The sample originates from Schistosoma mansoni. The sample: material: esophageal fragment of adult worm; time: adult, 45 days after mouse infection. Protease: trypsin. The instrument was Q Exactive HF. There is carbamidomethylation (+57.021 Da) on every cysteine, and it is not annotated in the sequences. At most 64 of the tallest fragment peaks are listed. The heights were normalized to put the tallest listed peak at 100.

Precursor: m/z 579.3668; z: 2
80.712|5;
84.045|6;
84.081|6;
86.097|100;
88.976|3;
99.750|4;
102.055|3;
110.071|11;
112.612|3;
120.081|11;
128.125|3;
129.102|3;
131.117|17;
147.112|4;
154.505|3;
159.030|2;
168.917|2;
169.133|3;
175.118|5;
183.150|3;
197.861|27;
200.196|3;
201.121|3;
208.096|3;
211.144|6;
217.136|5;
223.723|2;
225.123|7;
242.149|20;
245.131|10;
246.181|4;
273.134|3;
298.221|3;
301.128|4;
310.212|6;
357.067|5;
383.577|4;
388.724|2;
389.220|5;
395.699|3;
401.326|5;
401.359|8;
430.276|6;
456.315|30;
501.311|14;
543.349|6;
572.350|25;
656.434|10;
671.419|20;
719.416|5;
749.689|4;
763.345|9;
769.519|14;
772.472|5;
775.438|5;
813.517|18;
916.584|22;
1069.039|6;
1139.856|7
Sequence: IQFLLSPLVK (prob. 99%)
PTMs: none
Monoisotopic mass: 1156.7220 Da
Mass error: -2.5 ppm
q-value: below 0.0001
Protein: Uncharacterized protein (c15790_g1_i1, A0A146MG53)
Location: 113-122
Organism: Schistosoma mansoni
Order taken from the database: I1-Q2, P7-L8
Annotated peaks: 86.097 [L/I immonium] | 456.315 [y4] | 916.584 [y8] | 242.149 [b2] | 769.519 [y7] | 120.081 [F immonium] | 656.434 [y6] | 225.123 [b2-NH3] | 543.349 [y5] | 310.212 [int. PLV] | 84.045 [Q-NH3 immonium] | 84.081 [K-NH3 immonium] | 211.144 [int. PL] | 389.220 [b3] | 147.112 [y1] | 246.181 [y2] | 183.150 [int. PL-CO] | 201.121 [int. LS] | 129.102 [y1-H2O]
Likely also present: HYYLADEATVAAAIAR [z=3] - 175.118 [y1] | 301.128 [b2] | 430.276 [y4] | 501.311 [y5] | 572.350 [y6] | 671.419 [y7] | 763.345 [b6]